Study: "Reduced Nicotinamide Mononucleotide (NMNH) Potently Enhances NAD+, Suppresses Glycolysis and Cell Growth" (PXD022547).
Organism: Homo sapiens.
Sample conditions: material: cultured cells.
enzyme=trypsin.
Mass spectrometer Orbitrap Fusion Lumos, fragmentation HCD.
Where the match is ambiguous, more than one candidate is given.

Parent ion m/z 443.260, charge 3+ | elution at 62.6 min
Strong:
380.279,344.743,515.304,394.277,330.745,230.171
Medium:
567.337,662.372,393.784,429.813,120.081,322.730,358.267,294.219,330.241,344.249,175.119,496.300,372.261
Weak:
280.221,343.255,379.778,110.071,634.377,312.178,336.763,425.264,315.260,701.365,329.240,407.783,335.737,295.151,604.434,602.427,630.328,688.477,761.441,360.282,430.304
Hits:
* [+229.1629]-LGDFVAALHR (prob. 0.99)
Calculated mass: 1326.7611 Da
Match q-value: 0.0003
Taxon: Homo sapiens
Order not shown by the fragments: G2-D3
Fragment assignments: {"Imm-H": 110.071, "Imm-F": 120.081, "y1": 175.119, "tag ion": 230.171, "y2-17": 295.151, "y2": 312.178, "a1": 315.260, "b1": 343.255, "y3": 425.264, "y4": 496.300, "b3": 515.304, "y5": 567.337, "a4": 634.377, "b4": 662.372, "b5": 761.441}